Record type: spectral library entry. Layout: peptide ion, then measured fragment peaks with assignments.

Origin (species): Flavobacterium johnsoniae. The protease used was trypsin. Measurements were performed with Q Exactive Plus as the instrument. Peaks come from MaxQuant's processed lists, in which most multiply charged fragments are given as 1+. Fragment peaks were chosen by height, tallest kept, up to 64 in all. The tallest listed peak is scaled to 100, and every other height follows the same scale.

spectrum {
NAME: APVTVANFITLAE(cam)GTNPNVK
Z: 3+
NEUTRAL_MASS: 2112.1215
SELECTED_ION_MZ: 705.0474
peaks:
Masse 147.113, Int. 19.7 "y1"
Masse 157.133, Int. 32.0 "int(LA-CO)"
Masse 159.076, Int. 31.7 "int(GT)"
Masse 159.091, Int. 8.1
Masse 169.097, Int. 7.3 "b2"
Masse 173.091, Int. 6.2
Masse 183.149, Int. 10.3
Masse 185.129, Int. 16.1 "int(LA)"
Masse 185.165, Int. 7.4
Masse 187.145, Int. 7.0 "int(IT-CO)"
Masse 197.128, Int. 14.5 "int(PV)"
Masse 199.180, Int. 7.6
Masse 201.122, Int. 12.4 "int(VT)"
Masse 211.146, Int. 6.6
Masse 212.102, Int. 25.8 "int(NP)"
Masse 215.139, Int. 6.8 "int(IT)"
Masse 225.122, Int. 9.0
Masse 243.134, Int. 8.8
Masse 258.144, Int. 22.9
Masse 276.116, Int. 6.8
Masse 278.616, Int. 8.0
Masse 310.176, Int. 12.9
Masse 397.244, Int. 7.0 "int(PVTV)"
Masse 457.275, Int. 57.4 "y4"
Masse 498.780, Int. 24.4
Masse 508.287, Int. 12.8
Masse 568.487, Int. 11.4
Masse 571.319, Int. 11.0 "y5"
Masse 653.364, Int. 12.7 "b7"
Masse 672.367, Int. 8.5 "y6"
Masse 673.370, Int. 8.6
Masse 679.320, Int. 14.6
Masse 711.840, Int. 8.3
Masse 729.392, Int. 100.0 "y7"
Masse 761.859, Int. 13.3
Masse 794.913, Int. 8.4
Masse 801.432, Int. 12.8
Masse 832.382, Int. 10.3
Masse 899.380, Int. 8.1
Masse 915.457, Int. 42.1 "y8"
Masse 969.469, Int. 12.7 "y9-NH3"
Masse 986.492, Int. 41.7 "y9"
Masse 996.555, Int. 25.3 "b10-H2O"
Masse 997.545, Int. 13.6 "b10-NH3"
Masse 998.514, Int. 8.4
Masse 1099.588, Int. 10.1 "y10"
Masse 1201.633, Int. 9.7
}
Confidence: 90%